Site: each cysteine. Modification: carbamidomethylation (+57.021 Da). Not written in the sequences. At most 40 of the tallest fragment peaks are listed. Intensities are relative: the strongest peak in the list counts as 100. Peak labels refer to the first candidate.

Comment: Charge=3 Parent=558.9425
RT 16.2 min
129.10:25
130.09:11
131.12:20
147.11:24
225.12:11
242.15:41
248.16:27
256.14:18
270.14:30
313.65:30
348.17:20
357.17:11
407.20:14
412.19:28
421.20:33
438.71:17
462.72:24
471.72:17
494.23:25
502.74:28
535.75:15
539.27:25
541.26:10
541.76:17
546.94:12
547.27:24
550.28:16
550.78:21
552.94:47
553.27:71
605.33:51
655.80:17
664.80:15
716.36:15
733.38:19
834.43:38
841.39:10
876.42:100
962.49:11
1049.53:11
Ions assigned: y1 at 147.11, y2 at 248.16, y7 at 605.33, y8 at 733.38, y9 at 834.43, y10 at 962.49, y11 at 1049.53, b5 at 539.27, b5++ at 270.14, b6++ at 313.65, b7++ at 357.17, b8 at 841.39, b8++ at 421.20, b9++ at 471.72, b10++ at 535.75, b14++ at 664.80, y1-H2O at 129.10, y1-NH3 at 130.09, y8-NH3 at 716.36, b7-H2O++ at 348.17, b8-H2O++ at 412.19, b9-H2O++ at 462.72, b14-H2O++ at 655.80, prec-H2O+++ at 552.94, prec-NH3+++ at 553.27
Sequence: RASSHSSQTQGGGSVTK - confident
Explained intensity: 63%; Bond coverage: 9 of 16; Species: Homo sapiens; Neutral mass: 1673.806 Da

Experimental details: Organism of origin: Homo sapiens. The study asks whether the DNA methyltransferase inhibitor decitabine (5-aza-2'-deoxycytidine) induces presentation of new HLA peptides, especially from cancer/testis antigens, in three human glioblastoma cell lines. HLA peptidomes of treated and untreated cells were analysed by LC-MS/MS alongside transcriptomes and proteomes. Sample conditions: material: glioblastoma cell line cells. Fragmentation was done with HCD.